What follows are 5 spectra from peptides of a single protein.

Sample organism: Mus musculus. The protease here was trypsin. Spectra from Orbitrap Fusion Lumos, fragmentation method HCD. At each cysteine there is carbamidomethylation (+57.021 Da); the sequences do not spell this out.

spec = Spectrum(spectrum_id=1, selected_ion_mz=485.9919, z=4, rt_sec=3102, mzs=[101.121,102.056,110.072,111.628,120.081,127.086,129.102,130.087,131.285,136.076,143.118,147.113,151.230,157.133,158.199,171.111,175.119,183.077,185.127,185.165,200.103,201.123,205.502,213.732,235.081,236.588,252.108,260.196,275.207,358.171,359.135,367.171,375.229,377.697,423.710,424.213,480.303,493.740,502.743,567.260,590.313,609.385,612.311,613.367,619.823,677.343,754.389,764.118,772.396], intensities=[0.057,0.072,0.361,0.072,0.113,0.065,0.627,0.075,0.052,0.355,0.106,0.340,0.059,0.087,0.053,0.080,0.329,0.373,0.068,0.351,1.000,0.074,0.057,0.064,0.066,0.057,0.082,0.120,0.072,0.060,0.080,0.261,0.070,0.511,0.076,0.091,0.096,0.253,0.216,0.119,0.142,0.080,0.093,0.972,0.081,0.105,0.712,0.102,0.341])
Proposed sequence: NHAVSSHIASM[Oxidation]LSSQDLK
Estimated probability: 99%
Marked peaks: 110.072 = imm. H | 129.102 = y1-18 | 130.087 = y1-17 | 147.113 = y1 | 235.081 = b2-17 | 252.108 = b2 | 260.196 = y2 | 367.171 = b7^2 | 423.710 = b8^2 | 493.740 = b10-18^2 | 502.743 = b10^2 | 567.260 = b11-18^2 | 590.313 = y5 | 677.343 = y6

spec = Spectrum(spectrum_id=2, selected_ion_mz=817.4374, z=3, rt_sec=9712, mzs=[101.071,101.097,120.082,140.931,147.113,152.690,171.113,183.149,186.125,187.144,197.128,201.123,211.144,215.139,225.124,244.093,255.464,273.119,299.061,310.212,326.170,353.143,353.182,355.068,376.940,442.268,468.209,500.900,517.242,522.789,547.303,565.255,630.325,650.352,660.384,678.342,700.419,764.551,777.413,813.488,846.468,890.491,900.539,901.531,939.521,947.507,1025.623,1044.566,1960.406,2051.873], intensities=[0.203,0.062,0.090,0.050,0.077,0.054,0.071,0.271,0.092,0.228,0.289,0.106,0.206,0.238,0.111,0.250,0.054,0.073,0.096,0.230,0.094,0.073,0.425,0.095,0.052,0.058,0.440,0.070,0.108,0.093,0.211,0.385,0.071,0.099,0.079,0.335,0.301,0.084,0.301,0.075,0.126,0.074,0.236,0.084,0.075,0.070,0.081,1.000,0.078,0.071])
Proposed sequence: [Gln->pyro-Glu]-QLQDPLVIMTGNIPTWLTELGK
Estimated probability: 99%
Marked peaks: 101.071 = imm. Q | 147.113 = y1 | 171.113 = internal LG | 183.149 = internal PL-28 | 187.144 = internal LT-28 | 197.128 = a2 | 211.144 = internal PL | 215.139 = internal LT | 225.124 = b2 | 244.093 = internal QD | 273.119 = internal TGN | 310.212 = internal PLV | 326.170 = internal DPL | 353.182 = b3 | 468.209 = b4 | 522.789 = y9^2 | 547.303 = y5 | 565.255 = b5 | 660.384 = y6 | 678.342 = b6 | 777.413 = b7 | 846.468 = y7 | 890.491 = b8 | 947.507 = y8 | 1044.566 = y9

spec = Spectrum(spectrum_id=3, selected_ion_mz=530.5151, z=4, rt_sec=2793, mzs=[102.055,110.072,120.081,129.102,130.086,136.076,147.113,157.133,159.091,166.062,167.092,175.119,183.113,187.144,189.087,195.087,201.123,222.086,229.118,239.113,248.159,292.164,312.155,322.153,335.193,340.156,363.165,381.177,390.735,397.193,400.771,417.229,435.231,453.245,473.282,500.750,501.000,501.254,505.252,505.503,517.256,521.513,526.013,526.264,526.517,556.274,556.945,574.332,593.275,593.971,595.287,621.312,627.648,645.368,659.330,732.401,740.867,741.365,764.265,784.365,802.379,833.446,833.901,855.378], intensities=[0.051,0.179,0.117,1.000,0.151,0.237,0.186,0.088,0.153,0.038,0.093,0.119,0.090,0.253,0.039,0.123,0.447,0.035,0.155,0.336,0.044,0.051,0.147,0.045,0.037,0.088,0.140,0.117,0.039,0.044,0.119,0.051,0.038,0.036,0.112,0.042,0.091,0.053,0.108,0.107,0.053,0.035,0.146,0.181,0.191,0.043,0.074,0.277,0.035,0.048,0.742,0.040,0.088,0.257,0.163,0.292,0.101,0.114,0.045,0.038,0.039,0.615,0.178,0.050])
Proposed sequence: THTIWYKPVREDEESTK
Estimated probability: 99%
Marked peaks: 102.055 = imm. E | 110.072 = imm. H | 129.102 = y1-18 | 130.086 = y1-17 | 136.076 = imm. Y | 147.113 = y1 | 159.091 = imm. W | 239.113 = b2 | 248.159 = y2 | 322.153 = b3-18 | 335.193 = y3 | 340.156 = b3 | 397.193 = y10^3 | 435.231 = b4-18 | 453.245 = b4 | 505.252 = y16^4 | 505.503 = y16^4 iso1 | 526.013 = parent-18^4 | 526.264 = parent-17^4 | 526.517 = parent-17^4 iso1 | 556.274 = y13^3 | 593.275 = y5 | 593.971 = y14^3 | 595.287 = y10^2 | 621.312 = b5-18 | 627.648 = y15^3 | 659.330 = y11^2 | 740.867 = y12^2 | 741.365 = y12^2 iso1 | 784.365 = b6-18 | 802.379 = b6 | 833.901 = y13^2
Probably mixed in: EVTSATNALR [z=2] - 175.119 = y1 | 229.118 = b2 | 473.282 = y4 | 574.332 = y5 | 645.368 = y6 | 732.401 = y7 | 833.446 = y8

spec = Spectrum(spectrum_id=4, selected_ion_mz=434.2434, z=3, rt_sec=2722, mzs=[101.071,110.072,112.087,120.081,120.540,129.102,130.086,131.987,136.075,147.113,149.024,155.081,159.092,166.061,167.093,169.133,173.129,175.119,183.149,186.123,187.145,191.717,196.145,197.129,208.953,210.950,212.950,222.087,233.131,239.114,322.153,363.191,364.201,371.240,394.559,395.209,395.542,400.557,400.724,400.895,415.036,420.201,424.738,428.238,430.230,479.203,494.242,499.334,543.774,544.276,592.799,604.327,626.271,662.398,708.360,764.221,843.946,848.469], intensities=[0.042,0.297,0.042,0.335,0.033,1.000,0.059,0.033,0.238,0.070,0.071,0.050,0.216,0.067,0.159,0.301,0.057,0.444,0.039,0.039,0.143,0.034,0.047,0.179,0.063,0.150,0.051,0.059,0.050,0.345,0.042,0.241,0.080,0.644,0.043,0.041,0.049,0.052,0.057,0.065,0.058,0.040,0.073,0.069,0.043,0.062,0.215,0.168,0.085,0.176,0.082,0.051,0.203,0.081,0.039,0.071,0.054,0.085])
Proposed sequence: THTIWYKPVR
Estimated probability: 99%
Marked peaks: 110.072 = imm. H | 112.087 = imm. R-17 | 136.075 = imm. Y | 159.092 = imm. W | 175.119 = y1 | 186.123 = y3^2 | 239.114 = b2 | 322.153 = b3-18 | 371.240 = y3 | 424.738 = y6^2 | 428.238 = parent-18^3 | 499.334 = y4 | 662.398 = y5 | 848.469 = y6

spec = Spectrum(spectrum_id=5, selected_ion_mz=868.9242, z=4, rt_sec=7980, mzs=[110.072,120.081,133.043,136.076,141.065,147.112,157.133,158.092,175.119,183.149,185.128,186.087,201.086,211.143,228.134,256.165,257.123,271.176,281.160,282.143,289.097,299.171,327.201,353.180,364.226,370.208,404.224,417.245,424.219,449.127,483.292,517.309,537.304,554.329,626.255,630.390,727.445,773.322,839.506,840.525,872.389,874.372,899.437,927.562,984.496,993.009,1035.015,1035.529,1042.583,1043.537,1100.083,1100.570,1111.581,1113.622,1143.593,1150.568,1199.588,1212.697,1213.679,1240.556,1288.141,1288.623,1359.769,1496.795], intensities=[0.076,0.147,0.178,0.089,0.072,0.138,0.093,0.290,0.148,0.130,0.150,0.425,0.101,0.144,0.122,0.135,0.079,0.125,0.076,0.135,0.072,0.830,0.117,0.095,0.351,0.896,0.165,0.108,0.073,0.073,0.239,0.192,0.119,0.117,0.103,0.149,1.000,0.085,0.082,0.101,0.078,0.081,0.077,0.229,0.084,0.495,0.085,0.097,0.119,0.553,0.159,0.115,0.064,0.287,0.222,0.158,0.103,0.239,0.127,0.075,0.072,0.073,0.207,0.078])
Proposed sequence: NALAIAANCCQSITPDEFHFVADSLPLLTQR
Estimated probability: 90%
Marked peaks: 110.072 = imm. H | 120.081 = imm. F | 133.043 = imm. C(cam) | 157.133 = internal AL-28 | 158.092 = a2 | 175.119 = y1 | 183.149 = internal LP-28 | 185.128 = internal AL | 186.087 = b2 | 211.143 = internal LP | 256.165 = internal ALA | 257.123 = internal AAN | 271.176 = a3 | 281.160 = b3-18 | 282.143 = b3-17 | 289.097 = internal CQ | 299.171 = b3 | 327.201 = internal AIAA | 353.180 = b4-17 | 364.226 = y6^2 | 370.208 = b4 | 404.224 = y3 | 449.127 = internal CCQ | 483.292 = b5 | 517.309 = y4 | 537.304 = b6-17 | 554.329 = b6 | 626.255 = internal PDEFH | 630.390 = y5 | 727.445 = y6 | 773.322 = internal PDEFHF | 840.525 = y7 | 899.437 = b9 | 927.562 = y8 | 984.496 = y17-17^2 | 993.009 = y17^2 | 1035.015 = y18-17^2 | 1042.583 = y9 | 1043.537 = y18^2 | 1100.083 = y19^2 | 1113.622 = y10 | 1143.593 = y20^2 | 1212.697 = y11 | 1359.769 = y12

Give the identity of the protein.
E3 ubiquitin-protein ligase TRIP12 (Trip12, G5E870).